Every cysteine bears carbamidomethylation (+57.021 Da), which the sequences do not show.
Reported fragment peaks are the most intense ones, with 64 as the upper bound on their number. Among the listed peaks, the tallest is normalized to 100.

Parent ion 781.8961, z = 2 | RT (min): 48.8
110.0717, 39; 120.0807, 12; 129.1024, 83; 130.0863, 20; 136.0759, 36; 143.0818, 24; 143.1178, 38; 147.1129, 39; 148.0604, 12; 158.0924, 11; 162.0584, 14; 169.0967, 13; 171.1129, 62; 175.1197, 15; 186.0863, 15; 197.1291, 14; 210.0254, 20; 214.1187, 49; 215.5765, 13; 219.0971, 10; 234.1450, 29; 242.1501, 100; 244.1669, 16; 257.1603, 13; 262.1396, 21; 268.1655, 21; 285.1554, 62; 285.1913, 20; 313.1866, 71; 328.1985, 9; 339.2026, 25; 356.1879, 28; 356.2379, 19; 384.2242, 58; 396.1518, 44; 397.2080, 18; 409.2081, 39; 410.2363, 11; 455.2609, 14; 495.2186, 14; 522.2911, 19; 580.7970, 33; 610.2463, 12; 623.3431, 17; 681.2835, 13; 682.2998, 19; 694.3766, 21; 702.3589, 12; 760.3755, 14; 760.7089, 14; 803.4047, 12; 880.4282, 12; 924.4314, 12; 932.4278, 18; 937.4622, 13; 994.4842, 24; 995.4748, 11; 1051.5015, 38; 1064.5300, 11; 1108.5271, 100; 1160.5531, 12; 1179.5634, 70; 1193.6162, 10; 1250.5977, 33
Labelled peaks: y1+ +K (147.11), y2+ +D (262.14), y3+ +F (409.21), y4+ +I (522.29), y5+ +T (623.34), y6+ +A (694.38), y9+ +GGE (937.46), y10+ +G (994.48), y11+ +G (1051.50), y12+ +G (1108.53), y13+ +A (1179.56), y14+ +A (1250.60), b2+ +AV (171.11), b3+ +A (242.15), b4+ +A (313.19), b5+ +A (384.22), b6+ +A (455.26), y1-H2O+ (129.10), y1-NH3+ (130.09), a2+ (143.12), a4+ (285.19), internal AA (143.08), internal AGG (186.09), internal AAA (214.12), internal AAAA (285.16), imm(F) (120.08)
Putative IDs:
1. AVAAAAGGGGGEATIFDK 0.99
Elemental formula: C67H107N19O24
Bonds covered: 14 of 17
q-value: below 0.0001

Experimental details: Organism: Ectocarpus siliculosus. Conditions of this sample: strain: Ec32; material: histones from isolated nuclei; extract: acid-extracted histones, SDS-PAGE gel band, protease digest. Proteins were subjected to digestion with trypsin. For these measurements the instrument was Q Exactive HF-X and fragmentation was done by HCD.